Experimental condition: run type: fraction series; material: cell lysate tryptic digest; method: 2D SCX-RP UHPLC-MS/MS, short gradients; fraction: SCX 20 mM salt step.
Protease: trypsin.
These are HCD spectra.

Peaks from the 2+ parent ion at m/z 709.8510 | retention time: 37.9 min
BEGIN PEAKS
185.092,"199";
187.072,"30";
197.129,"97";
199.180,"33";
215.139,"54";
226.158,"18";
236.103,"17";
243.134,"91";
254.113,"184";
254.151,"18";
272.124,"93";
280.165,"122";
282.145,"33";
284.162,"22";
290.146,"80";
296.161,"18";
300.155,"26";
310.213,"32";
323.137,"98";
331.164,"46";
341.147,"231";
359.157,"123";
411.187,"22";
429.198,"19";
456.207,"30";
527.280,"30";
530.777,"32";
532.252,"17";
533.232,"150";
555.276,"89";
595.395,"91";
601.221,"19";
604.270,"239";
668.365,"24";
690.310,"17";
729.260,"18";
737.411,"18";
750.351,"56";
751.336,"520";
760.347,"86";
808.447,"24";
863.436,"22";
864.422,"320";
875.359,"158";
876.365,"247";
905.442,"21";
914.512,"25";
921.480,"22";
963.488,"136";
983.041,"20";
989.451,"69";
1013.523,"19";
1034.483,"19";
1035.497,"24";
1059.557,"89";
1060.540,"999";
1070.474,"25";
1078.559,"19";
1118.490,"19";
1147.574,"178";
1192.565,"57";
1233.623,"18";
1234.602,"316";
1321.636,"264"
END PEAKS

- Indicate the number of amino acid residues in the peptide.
  14 residues.

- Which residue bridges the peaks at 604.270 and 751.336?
  The residue matching the gap of 147.066 is phenylalanine (F), residue mass 147.068.

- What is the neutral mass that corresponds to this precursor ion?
  1417.687 Da, where the mass equals 2 times (m/z − 1.00728).

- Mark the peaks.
  290.146 → y2
533.232 → y5
604.270 → y6
751.336 → y7
864.422 → y8
963.488 → y9
1060.540 → y10
530.777 → y10++
1147.574 → y11
1234.602 → y12
1321.636 → y13
185.092 → b2
272.124 → b3
359.157 → b4
456.207 → b5
555.276 → b6
668.365 → b7
254.113 → b3-H2O
341.147 → b4-H2O
527.280 → a6
187.072 → int. GQ[Deamidated]
197.129 → int. PV
284.162 → int. SPV
310.213 → int. PVI

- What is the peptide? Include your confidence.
  PSSSPVIFAGGQ[Deamidated]DR
Est. probability: 99%
Alternatives: n/a